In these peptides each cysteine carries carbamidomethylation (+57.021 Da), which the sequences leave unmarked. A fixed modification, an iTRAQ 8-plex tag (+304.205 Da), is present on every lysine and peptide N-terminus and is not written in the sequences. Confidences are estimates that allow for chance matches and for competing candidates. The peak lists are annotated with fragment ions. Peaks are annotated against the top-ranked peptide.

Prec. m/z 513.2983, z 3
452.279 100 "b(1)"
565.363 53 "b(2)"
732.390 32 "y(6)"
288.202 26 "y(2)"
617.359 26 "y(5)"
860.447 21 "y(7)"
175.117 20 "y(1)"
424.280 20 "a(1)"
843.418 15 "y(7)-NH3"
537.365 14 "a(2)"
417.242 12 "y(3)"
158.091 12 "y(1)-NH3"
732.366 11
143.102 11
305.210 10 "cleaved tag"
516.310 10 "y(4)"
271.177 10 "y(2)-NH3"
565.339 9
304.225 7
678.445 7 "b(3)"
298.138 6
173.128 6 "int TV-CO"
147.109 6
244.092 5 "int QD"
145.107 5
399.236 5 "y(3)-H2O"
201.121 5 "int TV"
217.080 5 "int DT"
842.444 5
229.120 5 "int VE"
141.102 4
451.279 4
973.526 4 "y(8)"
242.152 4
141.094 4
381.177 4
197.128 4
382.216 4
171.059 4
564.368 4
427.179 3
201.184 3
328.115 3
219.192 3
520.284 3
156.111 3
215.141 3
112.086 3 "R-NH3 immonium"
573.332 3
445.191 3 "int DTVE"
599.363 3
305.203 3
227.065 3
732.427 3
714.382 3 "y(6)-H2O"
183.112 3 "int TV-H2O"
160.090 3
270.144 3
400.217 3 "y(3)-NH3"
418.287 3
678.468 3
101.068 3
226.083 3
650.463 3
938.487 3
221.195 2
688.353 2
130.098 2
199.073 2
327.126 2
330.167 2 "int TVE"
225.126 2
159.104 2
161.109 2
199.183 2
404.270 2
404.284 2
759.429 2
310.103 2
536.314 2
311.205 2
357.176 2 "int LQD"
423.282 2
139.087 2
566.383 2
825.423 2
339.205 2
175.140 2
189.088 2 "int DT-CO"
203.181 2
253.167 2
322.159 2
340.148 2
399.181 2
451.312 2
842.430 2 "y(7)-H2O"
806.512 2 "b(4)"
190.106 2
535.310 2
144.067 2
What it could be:
  FLLQDTVELR (firm, 99%)
Molecular formula: C63[13C]7H116N17[15N]O20 | Matched intensity: 67% | Bond coverage: 9 of 9 | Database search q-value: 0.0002

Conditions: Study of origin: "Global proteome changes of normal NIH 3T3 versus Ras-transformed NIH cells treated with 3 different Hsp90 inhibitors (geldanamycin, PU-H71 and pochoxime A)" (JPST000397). Sample species: Mus musculus. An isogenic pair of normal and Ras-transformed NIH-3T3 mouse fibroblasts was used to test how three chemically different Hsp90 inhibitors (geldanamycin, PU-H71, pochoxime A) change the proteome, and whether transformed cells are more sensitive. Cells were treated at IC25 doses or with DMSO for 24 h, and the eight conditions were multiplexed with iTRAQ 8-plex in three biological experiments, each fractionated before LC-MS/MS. Sample conditions: material: cultured fibroblast cells; time: 24 h treatment; medium: DMEM with 10% fetal bovine serum; mixed in run: normal NIH-3T3 and Ras-transformed NIH-3T3 cells treated with vehicle (DMSO), geldanamycin, PU-H71 or pochoxime A. The proteins had been digested by trypsin. Run on TripleTOF 5600.